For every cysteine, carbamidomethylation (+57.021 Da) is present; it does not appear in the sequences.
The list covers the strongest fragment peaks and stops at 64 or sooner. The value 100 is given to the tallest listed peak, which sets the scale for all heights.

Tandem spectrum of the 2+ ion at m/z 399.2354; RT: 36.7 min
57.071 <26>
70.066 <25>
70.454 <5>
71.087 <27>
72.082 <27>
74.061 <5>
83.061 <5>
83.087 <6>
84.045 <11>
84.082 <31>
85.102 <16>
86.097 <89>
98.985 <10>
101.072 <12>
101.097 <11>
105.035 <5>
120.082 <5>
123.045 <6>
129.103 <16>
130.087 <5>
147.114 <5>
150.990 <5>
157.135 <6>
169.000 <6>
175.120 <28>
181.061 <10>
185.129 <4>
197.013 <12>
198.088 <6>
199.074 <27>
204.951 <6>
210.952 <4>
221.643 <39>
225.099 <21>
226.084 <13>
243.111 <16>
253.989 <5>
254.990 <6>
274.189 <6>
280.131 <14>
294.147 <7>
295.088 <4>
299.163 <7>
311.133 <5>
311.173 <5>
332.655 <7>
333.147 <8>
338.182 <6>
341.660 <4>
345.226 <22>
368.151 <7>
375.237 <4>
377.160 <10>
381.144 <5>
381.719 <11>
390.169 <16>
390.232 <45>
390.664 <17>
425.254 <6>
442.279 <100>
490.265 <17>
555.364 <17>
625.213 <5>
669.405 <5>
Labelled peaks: immonium P = 70.066, immonium V = 72.082, immonium Q-NH3 = 84.045, immonium L/I = 86.097, a1 = 101.072, y1 = 175.120, y4++ = 221.643, b2-H2O = 225.099, b2-NH3 = 226.084, b2 = 243.111, y2 = 274.189, b3-H2O = 338.182, y3 = 345.226, prec-H2O++ = 390.232, y4-NH3 = 425.254, y4 = 442.279, y5 = 555.364, y6 = 669.405
Putative peptide: QNLPAVR
Certainty: near certain
Lower-ranked matches: n/a
Modified residues: none
Molecular formula: C34H60N12O10
Backbone bonds with an ion: 6 of 6
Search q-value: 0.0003
Neutral mass: 796.456 Da
Residues the ladder does not order: none

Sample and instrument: The sample was digested using trypsin. The mass spectrometer used for acquisition was Q Exactive.